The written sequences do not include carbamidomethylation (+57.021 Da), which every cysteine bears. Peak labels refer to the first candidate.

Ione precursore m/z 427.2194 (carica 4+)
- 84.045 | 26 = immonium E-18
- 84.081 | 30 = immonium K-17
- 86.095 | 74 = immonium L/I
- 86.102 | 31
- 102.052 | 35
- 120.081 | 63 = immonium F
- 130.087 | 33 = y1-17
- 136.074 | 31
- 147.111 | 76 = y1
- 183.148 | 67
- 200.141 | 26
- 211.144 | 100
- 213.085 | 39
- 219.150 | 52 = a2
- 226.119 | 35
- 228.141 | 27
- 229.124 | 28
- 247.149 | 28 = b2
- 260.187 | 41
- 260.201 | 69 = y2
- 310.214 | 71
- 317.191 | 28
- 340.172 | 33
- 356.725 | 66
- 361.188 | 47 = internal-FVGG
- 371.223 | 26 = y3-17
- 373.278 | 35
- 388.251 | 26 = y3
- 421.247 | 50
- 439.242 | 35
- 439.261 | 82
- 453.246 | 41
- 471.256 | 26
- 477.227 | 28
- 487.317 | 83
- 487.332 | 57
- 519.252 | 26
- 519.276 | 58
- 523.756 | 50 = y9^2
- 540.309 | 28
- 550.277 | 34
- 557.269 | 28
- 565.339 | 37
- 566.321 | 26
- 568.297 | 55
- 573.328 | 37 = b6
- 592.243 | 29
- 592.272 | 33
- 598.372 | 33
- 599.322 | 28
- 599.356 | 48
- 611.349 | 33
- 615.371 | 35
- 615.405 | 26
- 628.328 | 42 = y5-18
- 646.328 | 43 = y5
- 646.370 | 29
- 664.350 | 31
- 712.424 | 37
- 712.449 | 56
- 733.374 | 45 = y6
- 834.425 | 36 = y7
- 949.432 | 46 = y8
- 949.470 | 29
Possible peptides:
1. VFVGGLSPDTSEEQIK | confident
Mods: none | Molecular formula: C75H120N18O27 | Calculated monoisotopic mass: 1704.8570 Da | Share of listed intensity explained: 32% | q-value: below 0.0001 | Residues whose order the peaks leave open: V1-F2, V3-L6

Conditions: Organism: Homo sapiens. Sample conditions: material: induced pluripotent stem cells; strain: 32R1-P32. Proteolytic enzyme: trypsin. Note that the instrument was TripleTOF 5600.